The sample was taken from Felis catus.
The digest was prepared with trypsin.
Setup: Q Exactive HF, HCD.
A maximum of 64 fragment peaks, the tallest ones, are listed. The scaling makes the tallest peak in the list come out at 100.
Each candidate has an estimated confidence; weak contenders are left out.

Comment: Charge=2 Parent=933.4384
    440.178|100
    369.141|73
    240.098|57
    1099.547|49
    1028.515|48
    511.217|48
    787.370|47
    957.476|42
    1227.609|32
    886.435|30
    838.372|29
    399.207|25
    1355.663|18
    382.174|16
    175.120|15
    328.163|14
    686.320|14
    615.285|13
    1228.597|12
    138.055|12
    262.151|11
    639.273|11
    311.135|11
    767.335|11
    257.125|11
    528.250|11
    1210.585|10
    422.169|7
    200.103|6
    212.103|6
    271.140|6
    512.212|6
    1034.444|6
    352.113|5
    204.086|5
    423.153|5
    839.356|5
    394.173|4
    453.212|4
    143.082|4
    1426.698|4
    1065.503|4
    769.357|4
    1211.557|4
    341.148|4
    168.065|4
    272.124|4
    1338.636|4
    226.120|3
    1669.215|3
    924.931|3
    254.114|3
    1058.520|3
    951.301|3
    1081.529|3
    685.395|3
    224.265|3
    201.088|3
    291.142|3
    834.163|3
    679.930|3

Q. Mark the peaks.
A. 175.12 is y1 +R | 262.15 is y2 +S | 399.21 is y3 +H | 528.25 is y4 +E | 615.29 is y5 +S | 686.32 is y6 +A | 787.37 is y7 +T | 886.44 is y8 +V | 957.48 is y9 +A | 1028.52 is y10 +A | 1099.55 is y11 +A | 1227.61 is y12 +Q | 1355.66 is y13 +Q | 1426.70 is y14 +A | 240.10 is b2 +[Gln->pyro-Glu]-QQ | 369.14 is b3 +E | 440.18 is b4 +A | 511.22 is b5 +A | 639.27 is b6 +Q | 767.34 is b7 +Q | 838.37 is b8 +A | 1338.64 is b14 | 769.36 is y7-H2O | 1081.53 is y11-H2O | 1210.59 is y12-NH3 | 352.11 is b3-NH3 | 422.17 is b4-H2O | 423.15 is b4-NH3 | 212.10 is a2 | 341.15 is a3 | 924.93 is p-NH3++ | 143.08 is int(AA) | 200.10 is int(AQ) | 201.09 is int(EA) | 254.11 is int(EAA-H2O) | 257.13 is int(QQ) | 271.14 is int(AAQ) | 272.12 is int(EAA) | 328.16 is int(AQQ)

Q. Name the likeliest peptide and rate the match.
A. [Gln->pyro-Glu]-QQEAAQQAAAVTASEHSR
Assignment confidence: 99%

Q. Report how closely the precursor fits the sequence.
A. Theory gives m/z 933.4405; the error is then -2.2 ppm.

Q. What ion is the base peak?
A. That's b4 at m/z 440.178, in other words the first 4 residues (QQEA), charge 1+.

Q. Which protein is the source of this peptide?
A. Sodium channel protein (SCN1A, A0ABI7ZN22), residues 454 to 471.